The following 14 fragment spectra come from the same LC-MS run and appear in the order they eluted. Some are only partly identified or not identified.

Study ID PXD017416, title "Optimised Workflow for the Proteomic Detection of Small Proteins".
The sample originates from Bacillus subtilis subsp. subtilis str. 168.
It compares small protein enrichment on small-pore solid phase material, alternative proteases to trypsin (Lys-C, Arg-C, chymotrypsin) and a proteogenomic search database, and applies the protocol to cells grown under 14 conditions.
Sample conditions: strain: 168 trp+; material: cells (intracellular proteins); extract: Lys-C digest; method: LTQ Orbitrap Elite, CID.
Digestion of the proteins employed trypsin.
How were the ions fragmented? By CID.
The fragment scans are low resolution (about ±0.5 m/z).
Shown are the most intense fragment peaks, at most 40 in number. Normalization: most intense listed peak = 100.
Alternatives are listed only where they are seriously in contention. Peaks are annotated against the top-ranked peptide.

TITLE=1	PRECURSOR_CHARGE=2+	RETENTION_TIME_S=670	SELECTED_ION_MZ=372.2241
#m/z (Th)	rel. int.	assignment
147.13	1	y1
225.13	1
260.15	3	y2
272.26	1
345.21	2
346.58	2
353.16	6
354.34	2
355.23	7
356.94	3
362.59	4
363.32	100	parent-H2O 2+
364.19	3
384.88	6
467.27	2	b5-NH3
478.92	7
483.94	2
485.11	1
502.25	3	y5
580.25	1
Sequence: QLANGLK
Posterior probability: 55%
Precursor neutral mass: 742.434 Da

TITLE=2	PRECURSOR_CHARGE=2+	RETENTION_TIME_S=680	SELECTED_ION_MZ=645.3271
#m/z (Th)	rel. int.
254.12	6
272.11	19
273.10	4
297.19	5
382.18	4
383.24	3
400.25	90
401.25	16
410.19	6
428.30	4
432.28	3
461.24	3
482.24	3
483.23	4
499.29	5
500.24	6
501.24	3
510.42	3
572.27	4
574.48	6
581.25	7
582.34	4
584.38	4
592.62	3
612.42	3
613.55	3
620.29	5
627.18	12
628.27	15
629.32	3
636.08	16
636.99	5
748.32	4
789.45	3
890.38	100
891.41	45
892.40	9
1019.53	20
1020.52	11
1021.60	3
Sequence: unidentified
Precursor neutral mass: 1288.640 Da

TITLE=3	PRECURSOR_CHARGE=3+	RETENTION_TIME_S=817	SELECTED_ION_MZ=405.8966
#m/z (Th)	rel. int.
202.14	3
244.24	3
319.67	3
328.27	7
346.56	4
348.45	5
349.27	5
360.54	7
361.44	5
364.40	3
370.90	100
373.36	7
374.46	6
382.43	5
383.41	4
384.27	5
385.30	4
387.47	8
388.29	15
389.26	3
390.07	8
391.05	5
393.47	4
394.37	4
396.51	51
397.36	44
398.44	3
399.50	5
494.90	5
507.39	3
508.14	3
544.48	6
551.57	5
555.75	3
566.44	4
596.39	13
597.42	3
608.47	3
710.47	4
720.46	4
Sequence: no peptide assigned
Precursor neutral mass: 1214.668 Da

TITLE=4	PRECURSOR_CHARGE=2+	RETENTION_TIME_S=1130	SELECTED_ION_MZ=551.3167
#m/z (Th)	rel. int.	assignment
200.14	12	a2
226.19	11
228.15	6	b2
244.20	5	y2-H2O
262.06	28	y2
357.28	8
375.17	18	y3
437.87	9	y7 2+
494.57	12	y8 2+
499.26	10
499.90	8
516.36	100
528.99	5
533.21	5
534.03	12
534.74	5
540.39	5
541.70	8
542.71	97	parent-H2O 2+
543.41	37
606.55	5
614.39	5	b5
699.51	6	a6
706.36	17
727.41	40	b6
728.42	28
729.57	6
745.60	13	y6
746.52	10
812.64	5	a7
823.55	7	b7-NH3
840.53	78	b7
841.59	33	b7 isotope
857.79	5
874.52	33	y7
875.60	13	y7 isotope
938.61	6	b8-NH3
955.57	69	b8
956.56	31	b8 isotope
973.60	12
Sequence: NIERTIIDK
Posterior probability: 95%
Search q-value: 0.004
Precursor neutral mass: 1100.619 Da
Order not fixed by the main ion series: R4-T5

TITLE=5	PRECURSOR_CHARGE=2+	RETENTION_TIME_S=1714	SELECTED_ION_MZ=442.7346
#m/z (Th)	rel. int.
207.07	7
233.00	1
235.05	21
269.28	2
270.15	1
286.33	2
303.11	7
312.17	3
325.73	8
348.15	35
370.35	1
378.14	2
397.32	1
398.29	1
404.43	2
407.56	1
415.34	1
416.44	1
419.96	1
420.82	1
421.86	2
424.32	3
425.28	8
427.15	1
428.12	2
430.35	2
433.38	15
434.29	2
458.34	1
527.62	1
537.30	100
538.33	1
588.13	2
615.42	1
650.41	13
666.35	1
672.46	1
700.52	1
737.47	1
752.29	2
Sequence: not identified
Precursor neutral mass: 883.455 Da

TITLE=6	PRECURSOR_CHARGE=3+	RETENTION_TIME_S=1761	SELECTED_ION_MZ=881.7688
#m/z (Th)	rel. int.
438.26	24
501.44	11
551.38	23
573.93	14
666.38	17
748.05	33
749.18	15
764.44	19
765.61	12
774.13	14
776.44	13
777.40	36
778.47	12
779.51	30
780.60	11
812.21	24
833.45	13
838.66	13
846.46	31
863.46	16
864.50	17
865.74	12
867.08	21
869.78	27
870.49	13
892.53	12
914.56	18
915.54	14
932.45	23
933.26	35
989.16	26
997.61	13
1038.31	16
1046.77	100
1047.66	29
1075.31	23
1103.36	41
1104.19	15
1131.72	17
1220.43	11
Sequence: unknown
Precursor neutral mass: 2642.285 Da

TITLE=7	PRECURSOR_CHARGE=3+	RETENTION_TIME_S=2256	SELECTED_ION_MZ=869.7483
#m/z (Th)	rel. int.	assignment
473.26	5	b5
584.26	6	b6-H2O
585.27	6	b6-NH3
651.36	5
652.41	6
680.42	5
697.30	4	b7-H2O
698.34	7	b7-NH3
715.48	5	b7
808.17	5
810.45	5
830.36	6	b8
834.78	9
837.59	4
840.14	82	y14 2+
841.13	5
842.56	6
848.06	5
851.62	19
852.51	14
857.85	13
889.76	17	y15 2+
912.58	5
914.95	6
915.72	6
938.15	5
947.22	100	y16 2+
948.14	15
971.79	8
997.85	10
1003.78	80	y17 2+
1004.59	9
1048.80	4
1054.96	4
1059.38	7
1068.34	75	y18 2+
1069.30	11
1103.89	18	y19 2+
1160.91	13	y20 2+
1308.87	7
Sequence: ASENAEIDVPQAM[Oxidation]VDTELDRM[Oxidation]LK
Posterior probability: 90%
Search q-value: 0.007
Precursor neutral mass: 2606.223 Da
Order not fixed by the main ion series: A1-E3, P10-K23

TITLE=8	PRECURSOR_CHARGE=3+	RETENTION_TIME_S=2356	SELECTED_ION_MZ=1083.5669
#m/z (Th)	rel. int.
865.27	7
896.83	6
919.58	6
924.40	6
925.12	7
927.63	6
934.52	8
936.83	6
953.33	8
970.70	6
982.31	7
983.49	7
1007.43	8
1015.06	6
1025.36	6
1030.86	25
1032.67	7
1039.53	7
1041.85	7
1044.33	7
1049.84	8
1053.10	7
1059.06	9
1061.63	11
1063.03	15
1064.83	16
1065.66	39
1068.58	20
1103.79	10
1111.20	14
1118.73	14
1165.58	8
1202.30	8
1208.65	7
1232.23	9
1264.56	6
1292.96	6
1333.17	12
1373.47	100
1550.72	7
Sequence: no reliable match
Precursor neutral mass: 3247.679 Da

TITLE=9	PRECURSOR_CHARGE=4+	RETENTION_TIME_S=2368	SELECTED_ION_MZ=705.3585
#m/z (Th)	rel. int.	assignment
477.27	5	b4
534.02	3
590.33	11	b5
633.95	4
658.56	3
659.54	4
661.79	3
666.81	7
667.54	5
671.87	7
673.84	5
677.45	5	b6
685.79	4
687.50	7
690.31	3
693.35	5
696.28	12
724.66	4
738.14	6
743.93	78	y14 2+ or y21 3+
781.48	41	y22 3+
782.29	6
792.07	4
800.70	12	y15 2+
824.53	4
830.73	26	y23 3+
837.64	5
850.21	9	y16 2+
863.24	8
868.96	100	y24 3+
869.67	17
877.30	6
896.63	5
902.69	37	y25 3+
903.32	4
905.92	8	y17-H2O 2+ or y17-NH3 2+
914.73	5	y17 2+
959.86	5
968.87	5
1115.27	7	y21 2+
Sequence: ITDFLSENAEVIARYQGGNNAGHTIK
Posterior probability: 99%
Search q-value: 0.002
Precursor neutral mass: 2817.405 Da
Order not fixed by the main ion series: E7-A9, I12-K26

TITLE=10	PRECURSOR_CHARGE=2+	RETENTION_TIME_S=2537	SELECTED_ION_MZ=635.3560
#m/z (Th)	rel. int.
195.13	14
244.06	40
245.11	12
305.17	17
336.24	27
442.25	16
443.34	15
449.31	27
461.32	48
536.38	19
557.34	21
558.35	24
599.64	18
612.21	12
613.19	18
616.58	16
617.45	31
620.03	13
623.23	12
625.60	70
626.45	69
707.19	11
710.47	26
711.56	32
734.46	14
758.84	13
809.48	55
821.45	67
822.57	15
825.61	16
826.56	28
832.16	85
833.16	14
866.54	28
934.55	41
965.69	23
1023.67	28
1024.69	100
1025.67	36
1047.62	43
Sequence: not identified
Precursor neutral mass: 1268.697 Da

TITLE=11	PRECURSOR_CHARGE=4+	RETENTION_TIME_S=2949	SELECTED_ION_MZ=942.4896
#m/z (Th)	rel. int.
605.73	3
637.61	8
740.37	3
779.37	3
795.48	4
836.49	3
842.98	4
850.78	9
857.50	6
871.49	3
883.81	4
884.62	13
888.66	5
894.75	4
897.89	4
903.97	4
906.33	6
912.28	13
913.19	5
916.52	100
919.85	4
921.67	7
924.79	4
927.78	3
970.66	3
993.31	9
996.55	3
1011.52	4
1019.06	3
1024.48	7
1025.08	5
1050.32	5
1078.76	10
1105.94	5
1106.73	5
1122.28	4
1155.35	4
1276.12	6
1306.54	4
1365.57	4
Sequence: unassigned
Precursor neutral mass: 3765.929 Da

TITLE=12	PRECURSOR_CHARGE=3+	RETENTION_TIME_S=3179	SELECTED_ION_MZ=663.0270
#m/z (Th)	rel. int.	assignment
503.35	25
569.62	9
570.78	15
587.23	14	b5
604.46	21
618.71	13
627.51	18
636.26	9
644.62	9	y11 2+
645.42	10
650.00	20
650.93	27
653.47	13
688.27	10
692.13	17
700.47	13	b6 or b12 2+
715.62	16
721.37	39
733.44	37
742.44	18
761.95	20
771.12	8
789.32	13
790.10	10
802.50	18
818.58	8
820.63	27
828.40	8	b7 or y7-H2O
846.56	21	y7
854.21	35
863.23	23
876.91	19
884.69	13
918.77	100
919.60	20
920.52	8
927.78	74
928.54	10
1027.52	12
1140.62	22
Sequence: TQTQQLKLSIEEDVLNK
Posterior probability: 30%
Runners-up: VEAKEIGADVQKDGTVTVK - 10%
More than one sequence is compatible with the scan.
Precursor neutral mass: 1986.059 Da

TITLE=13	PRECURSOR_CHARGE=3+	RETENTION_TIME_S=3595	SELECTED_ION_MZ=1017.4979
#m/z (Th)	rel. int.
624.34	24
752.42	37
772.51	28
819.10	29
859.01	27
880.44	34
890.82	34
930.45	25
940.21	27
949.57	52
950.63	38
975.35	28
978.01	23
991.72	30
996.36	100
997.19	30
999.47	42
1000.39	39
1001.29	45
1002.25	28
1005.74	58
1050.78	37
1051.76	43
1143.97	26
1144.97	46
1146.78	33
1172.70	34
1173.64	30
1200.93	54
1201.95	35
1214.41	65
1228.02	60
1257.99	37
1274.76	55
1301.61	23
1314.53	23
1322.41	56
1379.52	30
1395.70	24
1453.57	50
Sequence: no reliable match
Precursor neutral mass: 3049.472 Da

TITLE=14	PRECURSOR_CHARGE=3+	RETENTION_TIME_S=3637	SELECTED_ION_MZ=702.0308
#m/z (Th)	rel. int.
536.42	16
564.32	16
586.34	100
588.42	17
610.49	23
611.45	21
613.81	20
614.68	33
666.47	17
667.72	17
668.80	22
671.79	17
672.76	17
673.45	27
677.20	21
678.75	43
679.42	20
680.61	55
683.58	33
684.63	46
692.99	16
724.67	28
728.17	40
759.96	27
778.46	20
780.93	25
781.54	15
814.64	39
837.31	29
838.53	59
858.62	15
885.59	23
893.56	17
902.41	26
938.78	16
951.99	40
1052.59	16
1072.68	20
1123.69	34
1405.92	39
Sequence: no confident match
Precursor neutral mass: 2103.071 Da